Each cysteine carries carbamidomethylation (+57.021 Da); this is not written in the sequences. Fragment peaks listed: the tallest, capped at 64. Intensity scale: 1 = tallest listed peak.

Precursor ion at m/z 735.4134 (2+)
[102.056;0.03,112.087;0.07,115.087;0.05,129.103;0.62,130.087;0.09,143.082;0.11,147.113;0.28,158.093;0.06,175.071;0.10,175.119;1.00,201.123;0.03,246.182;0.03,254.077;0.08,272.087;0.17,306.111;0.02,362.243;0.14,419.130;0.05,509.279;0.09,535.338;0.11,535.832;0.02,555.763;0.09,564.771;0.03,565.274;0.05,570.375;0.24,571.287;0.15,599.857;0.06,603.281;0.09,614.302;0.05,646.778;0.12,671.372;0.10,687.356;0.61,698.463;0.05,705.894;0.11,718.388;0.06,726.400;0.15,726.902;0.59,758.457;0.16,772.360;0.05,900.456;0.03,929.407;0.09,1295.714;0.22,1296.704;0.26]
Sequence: AAEETNRKPGLKR
Conf.: high
Lower-ranked matches: none close
Theoretical neutral mass: 1468.8110 Da
Mass error: +0.8 ppm
Explained intensity: 41%
Bond coverage: 6 of 12
Measured neutral mass: 1468.812 Da
Residues the ladder does not order: T5-R7, P9-K12
Marked peaks: 175.12 (y1+); 726.90 (precursor-NH3++); 570.38 (y5+); 1295.71 (b12+); 535.34 (y9++); 143.08 (b2+); 112.09 (immonium R-NH3); 599.86 (y10++); 158.09 (y1-NH3+); 698.46 (y6+); 115.09 (a2+); 772.36 (b7+); 900.46 (b8+); 102.06 (immonium E)

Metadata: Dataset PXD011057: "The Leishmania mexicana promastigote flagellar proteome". Sample species: Leishmania mexicana MHOM/GT/2001/U1103. Conditions of this sample: run type: fraction series; time: promastigote stage; material: deflagellated cell bodies; extract: detergent-soluble (1% octylglucoside supernatant); fraction: gel slice 3. The digesting enzyme was trypsin. The instrument in this experiment was Q Exactive.